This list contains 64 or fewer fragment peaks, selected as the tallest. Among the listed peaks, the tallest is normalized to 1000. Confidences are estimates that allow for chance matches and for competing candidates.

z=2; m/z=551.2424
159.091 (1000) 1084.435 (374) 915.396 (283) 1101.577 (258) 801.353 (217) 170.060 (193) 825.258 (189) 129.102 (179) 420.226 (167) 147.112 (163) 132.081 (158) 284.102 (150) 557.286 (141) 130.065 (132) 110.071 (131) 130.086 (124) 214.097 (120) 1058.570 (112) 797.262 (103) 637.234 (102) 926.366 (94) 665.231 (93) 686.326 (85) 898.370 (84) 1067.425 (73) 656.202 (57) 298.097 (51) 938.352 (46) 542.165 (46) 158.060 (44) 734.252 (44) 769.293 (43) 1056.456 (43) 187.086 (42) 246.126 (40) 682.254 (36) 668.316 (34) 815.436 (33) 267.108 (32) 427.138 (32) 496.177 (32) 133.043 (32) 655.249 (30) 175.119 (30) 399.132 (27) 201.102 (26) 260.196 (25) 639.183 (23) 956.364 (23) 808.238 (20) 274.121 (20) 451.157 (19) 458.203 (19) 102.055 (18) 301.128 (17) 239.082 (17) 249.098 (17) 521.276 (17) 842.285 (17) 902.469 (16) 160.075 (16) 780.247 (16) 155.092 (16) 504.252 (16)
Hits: {"WNDEHC(+57.02)LK": 0.99}
PTMs: carbamidomethylation on C6 | Elemental formula: C47H68N14O15S | Monoisotopic mass: 1100.4709 Da | Mass error: -0.6 ppm | Share of listed intensity explained: 60% | Backbone bonds with an ion: 7 of 7 | Source protein: P-selectin (SELP, P16109) | Location: 145-152 | Observed mass: 1100.470 Da
Fragment ions: y(1) at 147.11, y(2) at 260.20, y(3) at 420.23, y(4) at 557.29, y(5) at 686.33, y(6) at 801.35, y(7) at 915.40, y(7)²⁺ at 458.20, b(2) at 301.13, b(5) at 682.25, b(6) at 842.29, y(1)-H2O at 129.10, y(1)-NH3 at 130.09, y(5)-H2O at 668.32, y(7)-NH3 at 898.37, b(2)-NH3 at 284.10, b(3)-NH3 at 399.13, b(5)-NH3 at 665.23, b(6)-NH3 at 825.26, internal C(+57.02)L-CO at 246.13, internal EH-H2O at 249.10, internal EH at 267.11, internal C(+57.02)L at 274.12, internal HC(+57.02) at 298.10, internal EHC(+57.02) at 427.14, internal NDEH at 496.18, internal DEHC(+57.02) at 542.17, imm(E) at 102.06, imm(H) at 110.07, imm(C(cam)) at 133.04, imm(W) at 159.09

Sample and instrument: Species: Homo sapiens. The sample: strain: peripheral blood mononuclear cells; material: whole cell lysate; extract: affinity pull-down on immobilised UNC0965 (biotinylated UNC0638). Digestion of the proteins employed trypsin. Mass spectrometer used: Q Exactive. These are deconvoluted peaks, so an ion of higher charge, the precursor included, can appear at its 1+ m/z.